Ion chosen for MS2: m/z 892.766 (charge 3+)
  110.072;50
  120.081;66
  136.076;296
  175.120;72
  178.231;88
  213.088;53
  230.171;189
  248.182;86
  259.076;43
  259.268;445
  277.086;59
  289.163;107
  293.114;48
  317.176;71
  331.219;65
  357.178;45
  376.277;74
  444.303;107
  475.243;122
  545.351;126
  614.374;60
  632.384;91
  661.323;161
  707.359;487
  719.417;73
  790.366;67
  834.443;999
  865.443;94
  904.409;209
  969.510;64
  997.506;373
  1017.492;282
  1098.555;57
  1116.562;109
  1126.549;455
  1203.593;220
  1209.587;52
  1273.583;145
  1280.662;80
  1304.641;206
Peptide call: (tmt)-TITSSDYEM(ox)VTSVLNEWWGGR [very strong, 99%]
PTMs: a TMT 6/10/11-plex tag on the N-terminus and oxidation on M9
Formula: C115[13C]4H179N28[15N]O39S
Theoretical neutral mass: 2675.2740 Da
Bonds covered: 19 of 20
From protein: Uncharacterized protein YqjY (yqjY, P54562)
Protein's organism: Bacillus subtilis
Observed mass: 2675.276 Da
Order not fixed by the main ion series: none
Peak annotations: 136.076 imm Y; 175.120 y1+; 230.171 tag ion; 259.076 internal-EM(ox)-H2O; 277.086 internal-EM(ox); 289.163 y3+; 293.114 internal-YE; 331.219 b1+; 357.178 internal-LNE; 444.303 b2+; 475.243 y4+; 545.351 b3+; 614.374 b4-H2O+; 632.384 b4+; 661.323 y5+; 719.417 b5+; 790.366 y6+; 834.443 b6+; 904.409 y7+; 969.510 a7+; 997.506 b7+; 1017.492 y8+; 1098.555 y9-H2O+; 1116.562 y9+; 1126.549 b8+; 1203.593 y10+; 1209.587 b9-CH4SO+; 1273.583 b9+; 1304.641 y11+

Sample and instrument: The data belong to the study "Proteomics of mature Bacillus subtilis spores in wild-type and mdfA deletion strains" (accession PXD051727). This sample is of Bacillus subtilis PY79 origin. The sample: strain: PY79; material: mature spores; extract: high pH reversed-phase peptide fraction; fraction: 6. Digested with trypsin. These spectra were measured on Orbitrap Fusion.